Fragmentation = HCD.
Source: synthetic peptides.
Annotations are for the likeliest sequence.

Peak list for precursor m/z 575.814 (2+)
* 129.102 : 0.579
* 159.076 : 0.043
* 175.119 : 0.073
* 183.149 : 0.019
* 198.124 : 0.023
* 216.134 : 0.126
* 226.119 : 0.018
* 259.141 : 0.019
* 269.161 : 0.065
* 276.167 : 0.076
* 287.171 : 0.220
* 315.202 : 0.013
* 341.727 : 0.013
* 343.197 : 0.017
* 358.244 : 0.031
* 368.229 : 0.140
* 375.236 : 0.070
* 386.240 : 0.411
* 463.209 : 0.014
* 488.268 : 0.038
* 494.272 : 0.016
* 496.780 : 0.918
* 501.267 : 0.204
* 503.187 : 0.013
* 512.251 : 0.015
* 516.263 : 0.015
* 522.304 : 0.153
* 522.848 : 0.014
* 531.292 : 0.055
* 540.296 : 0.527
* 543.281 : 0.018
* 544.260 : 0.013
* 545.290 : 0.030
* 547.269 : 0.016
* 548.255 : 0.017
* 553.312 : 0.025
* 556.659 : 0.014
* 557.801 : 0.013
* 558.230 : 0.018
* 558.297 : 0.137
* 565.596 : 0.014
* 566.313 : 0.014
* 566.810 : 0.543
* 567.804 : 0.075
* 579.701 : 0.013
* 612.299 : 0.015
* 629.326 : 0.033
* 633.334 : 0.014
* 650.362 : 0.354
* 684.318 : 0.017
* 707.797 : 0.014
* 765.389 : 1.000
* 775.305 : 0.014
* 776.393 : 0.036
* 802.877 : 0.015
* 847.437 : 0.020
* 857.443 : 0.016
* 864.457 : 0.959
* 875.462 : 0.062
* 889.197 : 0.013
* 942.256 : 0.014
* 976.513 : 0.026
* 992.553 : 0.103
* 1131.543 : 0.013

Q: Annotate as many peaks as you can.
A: y1 175.119, y2 276.167, y3 375.236, y4 522.304, y5 650.362, y6 765.389, y7 864.457, y8 992.553, y8++ 496.780, y9++ 540.296, b2 159.076, b3 287.171, b4 386.240, b5 501.267, b6 629.326, b7 776.393, b8 875.462, b9 976.513, y2-NH3 259.141, y5-NH3 633.334, y7-NH3 847.437, y8-NH3++ 488.268, y9-H2O++ 531.292, b3-H2O 269.161, b4-H2O 368.229, b6-NH3 612.299, b8-H2O 857.443, a4 358.244, precursor-H2O++ 566.810, internal-SK-H2O 198.124, internal-SK 216.134, internal-SKV 315.202, internal-KVD 343.197

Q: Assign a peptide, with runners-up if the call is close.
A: ASKVDQFVTR (99%)

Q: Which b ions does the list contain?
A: b2, b3, b4, b5, b6, b7, b8 and b9.